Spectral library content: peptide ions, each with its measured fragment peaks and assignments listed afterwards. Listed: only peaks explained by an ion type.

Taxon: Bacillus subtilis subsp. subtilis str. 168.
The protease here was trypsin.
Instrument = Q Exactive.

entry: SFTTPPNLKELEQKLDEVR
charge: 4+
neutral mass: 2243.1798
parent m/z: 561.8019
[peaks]
101.071;4 "Imm-Q"
102.055;2 "Imm-E"
120.081;50 "Imm-F"
171.113;5 "int. TP-CO"
175.107;6 "int. TT-CO"
175.121;4 "y1"
185.093;6 "int. TT-H2O"
199.108;2 "int. TP"
200.140;8 "int. NL-CO"
203.103;3 "int. TT"
207.113;100 "a2"
212.104;3 "int. PN"
228.134;2 "int. NL"
235.108;12 "b2"
274.188;18 "y2"
309.158;3 "int. PPN"
325.186;3 "int. PNL"
403.232;5 "y3"
518.258;8 "y4"
550.335;2 "int. PPNLK"
631.338;14 "y5"
759.433;7 "y6"
904.485;3 "y15²⁺"
921.494;2 "b16²⁺"
1710.939;8 "y14"
Estimated confidence: 99%

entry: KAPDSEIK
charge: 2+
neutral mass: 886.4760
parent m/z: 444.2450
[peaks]
101.108;3 "a1"
129.102;100 "y1-H2O"
130.087;9 "y1-NH3"
147.113;16 "y1"
182.129;5 "b2-H2O"
183.113;7 "b2-NH3"
185.092;1 "int. PD-CO"
200.139;9 "b2"
213.087;4 "int. PD"
217.082;2 "int. SE"
242.186;1 "y2-H2O"
260.197;15 "y2"
300.119;4 "int. PDS"
330.166;1 "int. SEI"
412.221;1 "b4"
429.162;19 "int. PDSE"
476.271;12 "y4"
542.244;6 "int. PDSEI"
591.301;5 "y5"
611.266;2 "b6-NH3"
628.299;2 "b6"
670.340;1 "y6-H2O"
688.352;53 "y6"
741.383;1 "b7"
759.390;16 "y7"
Estimated confidence: 99%